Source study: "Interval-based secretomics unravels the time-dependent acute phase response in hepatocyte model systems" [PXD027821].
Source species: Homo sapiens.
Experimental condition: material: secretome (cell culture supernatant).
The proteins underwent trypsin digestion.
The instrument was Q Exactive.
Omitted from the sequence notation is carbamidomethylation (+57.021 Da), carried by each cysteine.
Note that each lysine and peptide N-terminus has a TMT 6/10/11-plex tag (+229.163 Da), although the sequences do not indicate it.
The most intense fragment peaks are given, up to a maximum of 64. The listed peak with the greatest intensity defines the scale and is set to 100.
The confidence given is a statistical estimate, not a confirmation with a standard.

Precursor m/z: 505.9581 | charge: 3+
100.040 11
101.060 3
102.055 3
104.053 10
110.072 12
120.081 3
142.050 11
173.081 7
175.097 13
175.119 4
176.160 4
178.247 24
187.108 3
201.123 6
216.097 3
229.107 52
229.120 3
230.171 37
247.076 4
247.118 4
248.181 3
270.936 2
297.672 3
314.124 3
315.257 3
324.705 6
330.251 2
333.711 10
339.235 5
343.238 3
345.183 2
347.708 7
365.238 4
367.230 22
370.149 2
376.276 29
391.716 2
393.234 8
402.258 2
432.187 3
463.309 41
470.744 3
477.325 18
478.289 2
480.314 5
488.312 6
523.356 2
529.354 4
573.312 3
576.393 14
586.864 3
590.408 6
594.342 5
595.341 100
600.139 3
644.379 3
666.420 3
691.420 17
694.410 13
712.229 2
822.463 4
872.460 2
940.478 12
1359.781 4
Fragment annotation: y1 at 376.276, y2 at 463.309, y3 at 576.393, y4 at 691.420, y5 at 822.463, b1 at 367.230, b2 at 480.314, b3 at 595.341, b4 at 694.410, b4 2+ at 347.708, b6 at 940.478, b6 2+ at 470.744, a1 at 339.235, internal LS at 201.123, internal LD at 229.120, internal MD at 247.076, immonium M at 104.053, immonium H at 110.072, intact tag at 230.171
Possible sequences:
  HLDVMDLSK, probability 99%
Molecular formula: C61[13C]8H116N14[15N]2O19S | Precursor error: -0.5 ppm | Bonds covered: 8 of 8 | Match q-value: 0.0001 | Species: Homo sapiens | Measured neutral mass: 1514.852 Da